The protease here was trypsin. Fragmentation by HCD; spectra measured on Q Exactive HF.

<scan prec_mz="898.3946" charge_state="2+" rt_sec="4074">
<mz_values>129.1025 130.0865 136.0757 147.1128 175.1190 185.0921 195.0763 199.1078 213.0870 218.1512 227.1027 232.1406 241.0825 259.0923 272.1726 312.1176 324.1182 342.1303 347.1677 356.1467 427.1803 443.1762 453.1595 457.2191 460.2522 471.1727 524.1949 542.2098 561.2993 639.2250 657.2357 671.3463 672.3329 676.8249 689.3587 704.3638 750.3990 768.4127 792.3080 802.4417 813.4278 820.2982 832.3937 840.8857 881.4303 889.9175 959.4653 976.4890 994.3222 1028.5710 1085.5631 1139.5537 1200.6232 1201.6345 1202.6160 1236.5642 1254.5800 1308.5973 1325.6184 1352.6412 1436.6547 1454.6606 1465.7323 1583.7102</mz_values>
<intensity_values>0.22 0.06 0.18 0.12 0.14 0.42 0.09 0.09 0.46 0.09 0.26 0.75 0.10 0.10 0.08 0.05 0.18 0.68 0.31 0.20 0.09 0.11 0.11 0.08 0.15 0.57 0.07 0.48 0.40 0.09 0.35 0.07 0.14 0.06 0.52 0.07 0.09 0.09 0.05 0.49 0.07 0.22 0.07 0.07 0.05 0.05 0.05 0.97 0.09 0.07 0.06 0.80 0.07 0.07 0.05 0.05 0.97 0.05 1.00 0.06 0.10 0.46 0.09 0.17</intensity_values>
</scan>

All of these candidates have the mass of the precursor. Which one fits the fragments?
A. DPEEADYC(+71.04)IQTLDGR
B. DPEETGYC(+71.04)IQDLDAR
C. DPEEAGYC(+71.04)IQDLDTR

A
For the b and y ions, the match counts are 20 for A, 9 for B and 10 for C.

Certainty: probable
Annotation:
imm Y	136.08
y1	175.12
a2	185.09
b2-H2O	195.08
int PE-CO	199.11
b2	213.09
int PE	227.10
y2	232.14
int EE-H2O	241.08
int EE	259.09
b3-H2O	324.12
b3	342.13
y3	347.17
int PEE	356.15
int PEEA	427.18
a4	443.18
b4-H2O	453.16
y4	460.25
b4	471.17
b5-H2O	524.19
b5	542.21
y5	561.30
b6-H2O	639.23
b6	657.24
y6-H2O	671.35
y6-NH3	672.33
y6	689.36
a7	792.31
y7	802.44
b7	820.30
y14²⁺	840.89
y8-NH3	959.47
y8	976.49
y9	1139.55
y10-H2O	1236.56
y10	1254.58
y11-NH3	1308.60
y11	1325.62
y12-H2O	1436.65
y12	1454.66
y13	1583.71